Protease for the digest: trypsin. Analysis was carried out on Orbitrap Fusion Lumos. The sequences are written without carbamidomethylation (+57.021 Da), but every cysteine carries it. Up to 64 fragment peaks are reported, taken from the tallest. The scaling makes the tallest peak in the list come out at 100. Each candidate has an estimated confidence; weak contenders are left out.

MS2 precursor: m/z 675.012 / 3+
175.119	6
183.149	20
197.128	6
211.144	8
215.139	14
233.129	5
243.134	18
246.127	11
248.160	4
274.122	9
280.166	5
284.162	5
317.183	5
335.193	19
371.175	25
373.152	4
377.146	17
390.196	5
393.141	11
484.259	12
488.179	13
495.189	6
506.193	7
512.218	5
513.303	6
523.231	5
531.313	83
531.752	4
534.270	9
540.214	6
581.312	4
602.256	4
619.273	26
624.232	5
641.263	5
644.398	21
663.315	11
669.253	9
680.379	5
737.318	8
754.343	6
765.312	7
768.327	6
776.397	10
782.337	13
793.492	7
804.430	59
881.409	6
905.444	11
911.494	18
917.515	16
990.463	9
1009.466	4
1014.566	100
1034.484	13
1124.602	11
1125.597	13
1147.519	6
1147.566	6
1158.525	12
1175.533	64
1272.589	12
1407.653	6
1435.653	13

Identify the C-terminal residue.
K = lysine.

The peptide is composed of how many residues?
It contains 17 residues.

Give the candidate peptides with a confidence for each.
IEFNDYVQPICLPVSTK
Posterior probability: 99%

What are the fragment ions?
internal-PI-CO at 183.149, internal-PV at 197.128, internal-PI at 211.144, a2+ at 215.139, b2+ at 243.134, internal-IC-CO at 246.127, y2+ at 248.160, internal-IC at 274.122, internal-PVS at 284.162, y3-H2O+ at 317.183, y3+ at 335.193, internal-PIC at 371.175, internal-FND at 377.146, internal-NDY at 393.141, internal-PICL at 484.259, y5-H2O+ at 513.303, y5+ at 531.313, internal-PICLP at 581.312, b5+ at 619.273, y6+ at 644.398, internal-PICLPV at 680.379, a6+ at 754.343, b6-NH3+ at 765.312, b6+ at 782.337, y7+ at 804.430, b7+ at 881.409, y8+ at 917.515, b8+ at 1009.466, y9+ at 1014.566, y10-NH3+ at 1125.597

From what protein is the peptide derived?
Peptidase S1 domain-containing protein (g.35486, A0A1B6FSL4, Cuerna arida), residues 271 to 287 (other genes whose proteins hold it: 1).

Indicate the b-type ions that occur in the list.
b2, b5, b6, b7 and b8.

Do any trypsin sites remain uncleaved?
No, none.

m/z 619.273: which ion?
Ion: b5+. m/z: 619.273. Corresponds to the first 5 residues (IEFND), charge 1+.